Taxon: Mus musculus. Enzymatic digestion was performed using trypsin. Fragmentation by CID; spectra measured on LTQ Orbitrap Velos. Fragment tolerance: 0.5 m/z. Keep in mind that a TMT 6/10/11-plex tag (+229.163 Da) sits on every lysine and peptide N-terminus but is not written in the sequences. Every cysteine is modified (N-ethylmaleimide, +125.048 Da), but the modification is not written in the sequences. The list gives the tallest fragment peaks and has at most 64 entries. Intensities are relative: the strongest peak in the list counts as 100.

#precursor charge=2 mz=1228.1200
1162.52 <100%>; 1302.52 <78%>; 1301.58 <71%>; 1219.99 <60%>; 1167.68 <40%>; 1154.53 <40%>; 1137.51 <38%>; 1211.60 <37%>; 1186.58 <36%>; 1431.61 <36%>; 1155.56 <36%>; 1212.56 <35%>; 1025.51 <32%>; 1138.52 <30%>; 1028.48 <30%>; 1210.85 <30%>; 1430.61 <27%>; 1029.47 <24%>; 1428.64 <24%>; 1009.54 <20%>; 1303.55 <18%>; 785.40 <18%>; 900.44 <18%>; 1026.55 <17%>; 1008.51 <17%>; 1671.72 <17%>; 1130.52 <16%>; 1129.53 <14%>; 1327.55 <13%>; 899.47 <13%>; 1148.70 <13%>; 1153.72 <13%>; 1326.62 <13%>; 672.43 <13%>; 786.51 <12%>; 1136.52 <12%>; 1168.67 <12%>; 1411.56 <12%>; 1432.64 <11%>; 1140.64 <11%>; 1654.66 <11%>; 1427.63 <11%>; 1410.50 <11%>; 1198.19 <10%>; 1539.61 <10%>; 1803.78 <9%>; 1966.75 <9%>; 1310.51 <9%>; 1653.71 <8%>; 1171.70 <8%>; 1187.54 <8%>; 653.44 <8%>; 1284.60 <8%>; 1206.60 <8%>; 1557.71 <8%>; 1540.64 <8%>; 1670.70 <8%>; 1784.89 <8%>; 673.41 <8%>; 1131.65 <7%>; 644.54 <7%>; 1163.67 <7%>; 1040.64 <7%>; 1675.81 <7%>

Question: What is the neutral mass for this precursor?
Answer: A neutral mass of 2454.225 Da follows from (m/z − 1.00728) × 2.

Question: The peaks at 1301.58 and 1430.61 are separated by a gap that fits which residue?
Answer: Delta = 129.03; match: glutamate (E) (residue mass 129.04).

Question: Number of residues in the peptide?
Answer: Residues: 16.

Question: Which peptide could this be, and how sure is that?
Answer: TCLLNETGDEPFQYKN
Estimated probability: 0.99

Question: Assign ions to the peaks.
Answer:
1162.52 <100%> b15 2+; 1302.52 <78%> ?; 1301.58 <71%> b9; 1219.99 <60%> precursor-NH3 2+; 1167.68 <40%> ?; 1154.53 <40%> y7; 1137.51 <38%> y7-NH3; 1211.60 <37%> ?; 1186.58 <36%> b8; 1431.61 <36%> ?; 1155.56 <36%> y7 M+1; 1212.56 <35%> ?; 1025.51 <32%> y6; 1138.52 <30%> y7-NH3 M+1; 1028.48 <30%> b6; 1210.85 <30%> ?; 1430.61 <27%> b10; 1029.47 <24%> b6 M+1; 1428.64 <24%> ?; 1009.54 <20%> ?; 1303.55 <18%> ?; 785.40 <18%> b4; 900.44 <18%> ?; 1026.55 <17%> y6 M+1; 1008.51 <17%> y6-NH3; 1671.72 <17%> ?; 1130.52 <16%> ?; 1129.53 <14%> b7; 1327.55 <13%> y9 M+1; 899.47 <13%> b5; 1148.70 <13%> ?; 1153.72 <13%> ?; 1326.62 <13%> y9; 672.43 <13%> b3; 786.51 <12%> ?; 1136.52 <12%> y7-H2O; 1168.67 <12%> ?; 1411.56 <12%> ?; 1432.64 <11%> ?; 1140.64 <11%> ?; 1654.66 <11%> ?; 1427.63 <11%> y10; 1410.50 <11%> ?; 1198.19 <10%> ?; 1539.61 <10%> y11-NH3; 1803.78 <9%> ?; 1966.75 <9%> ?; 1310.51 <9%> ?; 1653.71 <8%> y12-NH3; 1171.70 <8%> ?; 1187.54 <8%> b8 M+1; 653.44 <8%> y3; 1284.60 <8%> b9-NH3; 1206.60 <8%> ?; 1557.71 <8%> ?; 1540.64 <8%> y11-NH3 M+1; 1670.70 <8%> y12; 1784.89 <8%> b13-H2O; 673.41 <8%> ?; 1131.65 <7%> ?; 644.54 <7%> ?; 1163.67 <7%> ?; 1040.64 <7%> ?; 1675.81 <7%> ?